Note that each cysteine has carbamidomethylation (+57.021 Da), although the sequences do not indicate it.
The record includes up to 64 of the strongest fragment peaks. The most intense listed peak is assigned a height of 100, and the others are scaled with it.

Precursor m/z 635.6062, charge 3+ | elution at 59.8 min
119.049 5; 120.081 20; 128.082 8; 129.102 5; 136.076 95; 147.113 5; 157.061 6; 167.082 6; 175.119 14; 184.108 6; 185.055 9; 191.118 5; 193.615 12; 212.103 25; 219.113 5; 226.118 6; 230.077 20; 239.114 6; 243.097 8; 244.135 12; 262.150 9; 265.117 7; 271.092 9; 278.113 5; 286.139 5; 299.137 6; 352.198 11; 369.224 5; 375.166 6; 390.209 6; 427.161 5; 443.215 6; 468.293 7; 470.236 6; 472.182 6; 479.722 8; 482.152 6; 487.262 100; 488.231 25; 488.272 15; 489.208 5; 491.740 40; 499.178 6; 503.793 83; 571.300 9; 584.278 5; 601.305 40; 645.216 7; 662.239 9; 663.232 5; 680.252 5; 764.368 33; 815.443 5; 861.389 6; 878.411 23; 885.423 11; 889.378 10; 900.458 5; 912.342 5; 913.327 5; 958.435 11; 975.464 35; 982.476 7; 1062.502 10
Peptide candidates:
1) NN[Deamidated]EGTYYSPNYNPQSR (prob. 0.60)
2) N[Deamidated]NEGTYYSPNYNPQSR (prob. 0.40)
The fragments leave the site open.
Organism: Homo sapiens
Observed mass: 1903.797 Da
Annotation for the first candidate: y4 = 487.262, Imm-Y = 136.076, y5 = 601.305, y8 = 975.464, y6 = 764.368, internal PN = 212.103, y8++ = 488.231, y7 = 878.411, b2 = 230.077, y1 = 175.119, y4++ = 244.135, y8-NH3 = 958.435, y9 = 1062.502, b6-H2O = 662.239, y2 = 262.150, y8-NH3++ = 479.722, internal TY = 265.117, b5-H2O = 499.178, y3 = 390.209, internal PQ = 226.118, y4-NH3 = 470.236, internal PN-CO = 184.108, internal SPN = 299.137, y7-NH3 = 861.389, internal PNY = 375.166, internal PNYN = 489.208, b6-NH3 = 663.232, b8-H2O = 912.342, b6 = 680.252, internal NY = 278.113, b8-NH3 = 913.327, y5-NH3 = 584.278

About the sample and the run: The sample was obtained from Homo sapiens. Sample conditions: extract: depleted plasma, basic reversed-phase peptide fraction; fraction: 4. The sample was digested using trypsin. The method of fragmentation was HCD.